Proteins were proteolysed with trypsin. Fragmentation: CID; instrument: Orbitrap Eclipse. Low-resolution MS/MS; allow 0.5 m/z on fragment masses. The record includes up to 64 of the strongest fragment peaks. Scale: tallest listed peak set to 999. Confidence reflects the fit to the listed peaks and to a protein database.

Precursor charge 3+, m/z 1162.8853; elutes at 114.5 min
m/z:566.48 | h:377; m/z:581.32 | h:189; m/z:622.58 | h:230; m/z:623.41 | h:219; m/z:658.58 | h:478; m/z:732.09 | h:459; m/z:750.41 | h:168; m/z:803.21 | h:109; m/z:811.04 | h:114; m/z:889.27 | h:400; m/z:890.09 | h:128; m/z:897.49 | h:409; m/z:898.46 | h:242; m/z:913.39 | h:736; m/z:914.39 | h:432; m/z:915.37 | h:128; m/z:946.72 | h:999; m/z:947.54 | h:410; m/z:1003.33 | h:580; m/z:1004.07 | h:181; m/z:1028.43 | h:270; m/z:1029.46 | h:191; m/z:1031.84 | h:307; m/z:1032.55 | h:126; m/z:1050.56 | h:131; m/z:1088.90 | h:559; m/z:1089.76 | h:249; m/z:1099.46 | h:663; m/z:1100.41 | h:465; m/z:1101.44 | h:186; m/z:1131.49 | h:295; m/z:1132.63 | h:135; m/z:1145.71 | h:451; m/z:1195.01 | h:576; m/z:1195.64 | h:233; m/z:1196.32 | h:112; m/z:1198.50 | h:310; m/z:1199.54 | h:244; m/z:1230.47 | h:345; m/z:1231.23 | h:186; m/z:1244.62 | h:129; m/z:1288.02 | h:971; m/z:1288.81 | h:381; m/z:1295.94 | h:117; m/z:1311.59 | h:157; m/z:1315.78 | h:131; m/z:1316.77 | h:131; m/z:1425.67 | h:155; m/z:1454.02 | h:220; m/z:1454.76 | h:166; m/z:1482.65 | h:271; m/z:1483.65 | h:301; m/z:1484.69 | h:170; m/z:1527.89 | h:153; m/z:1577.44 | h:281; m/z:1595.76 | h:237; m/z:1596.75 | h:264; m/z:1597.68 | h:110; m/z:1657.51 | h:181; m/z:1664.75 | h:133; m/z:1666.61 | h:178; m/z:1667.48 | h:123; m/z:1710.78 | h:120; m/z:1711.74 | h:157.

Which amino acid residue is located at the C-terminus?
Arginine, i.e. R.

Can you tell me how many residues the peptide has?
27 residues.

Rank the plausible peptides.
(+304.21)-GMEQFPHLAFWQDLGNLVADGC(+57.02)DFVC(+57.02)R (99%)

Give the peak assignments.
y4 at 581.32; y7 at 913.39; y8 at 1028.43; y9 at 1099.46; y10 at 1198.50; y11 at 1311.59; y12 at 1425.67; y13 at 1482.65; y14 at 1595.76; y15 at 1710.78; y22^2 at 1295.94; b4 at 750.41; b5 at 897.49; b7 at 1131.49; b7^2 at 566.48; b8 at 1244.62; b9 at 1315.78; b9^2 at 658.58; b10^2 at 732.09; b12^2 at 889.27; b13^2 at 946.72; b14^2 at 1003.33; b15^2 at 1031.84; b16^2 at 1088.90; b18^2 at 1195.01; b19^2 at 1230.47; b20^2 at 1288.02; b23^2 at 1454.02; y17-18^2 at 1004.07; b5 iso1 at 898.46; y7 iso1 at 914.39; y8 iso1 at 1029.46; y9 iso1 at 1100.41; b7 iso1 at 1132.63; y10 iso1 at 1199.54; b9 iso1 at 1316.77; y13 iso1 at 1483.65; y14 iso1 at 1596.75; y15 iso1 at 1711.74

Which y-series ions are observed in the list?
y4, y7, y8, y9, y10, y11, y12, y13, y14, y15 and y22.

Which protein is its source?
Cation-dependent mannose-6-phosphate receptor (M6PR, P20645), residues 219 to 245.